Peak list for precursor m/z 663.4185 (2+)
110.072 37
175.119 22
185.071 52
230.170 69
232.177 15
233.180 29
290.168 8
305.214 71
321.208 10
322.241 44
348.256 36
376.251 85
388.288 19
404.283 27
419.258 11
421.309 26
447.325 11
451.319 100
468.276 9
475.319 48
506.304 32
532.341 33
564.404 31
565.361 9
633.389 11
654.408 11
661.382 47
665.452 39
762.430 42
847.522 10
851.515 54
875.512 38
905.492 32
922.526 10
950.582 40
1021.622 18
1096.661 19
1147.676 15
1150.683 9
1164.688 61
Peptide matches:
1. (tmtpro)-AVGETLK(tmtpro) [very strong, 99%]
Modifications: a TMTpro tag on the N-terminus and a TMTpro tag on K7
Molecular formula: C47[13C]14H106N10[15N]4O17
Monoisotopic mass: 1324.8211 Da
Explained intensity: 55%
Bonds covered: 6 of 6
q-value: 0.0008
Protein match: Transcription termination factor 2, mitochondrial (Mterf2, Q8BKY8)
Position in protein: 226-232
Organism: Mus musculus
Measured neutral mass: 1324.822 Da
Assigned peaks: tag ion (305.214), a(1) (348.256), b(1) (376.251), a(2) (447.325), y(1) (451.319), b(2) (475.319), b(3) (532.341), y(2) (564.404), a(4) (633.389), parent-H2O++ (654.408), b(4) (661.382), y(3) (665.452), b(5) (762.430), a(6) (847.522), y(5) (851.515), b(6) (875.512), y(6) (950.582)

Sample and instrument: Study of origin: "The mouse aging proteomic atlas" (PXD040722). Species sampled: Mus musculus. Experimental condition: strain: C57BL/6J; genotype: wild type; mixed in run: ages 6, 15, 24 and 30 months. Protease for the digest: trypsin. Run on Orbitrap Fusion Lumos.